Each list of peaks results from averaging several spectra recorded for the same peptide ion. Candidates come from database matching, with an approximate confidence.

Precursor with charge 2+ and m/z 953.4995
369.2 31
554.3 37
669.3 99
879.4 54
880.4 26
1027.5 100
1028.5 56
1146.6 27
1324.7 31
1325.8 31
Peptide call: SLEDHSPLPGITLGDIGGK, 90%
Modified residues: none; Theoretical neutral mass: 1904.9844 Da; Share of listed intensity explained: 94%; Bonds covered: 4 of 18
Fragment annotation:
1027.5	y11
1324.7	y14
669.3	b6
879.4	b8
1146.6	b11
554.3	a5
880.4	b8 M+1
1028.5	y11 M+1
1325.8	y14 M+1

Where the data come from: Species of origin: Zea mays. Fragmentation method: HCD. Fragment tolerance: 0.5 m/z.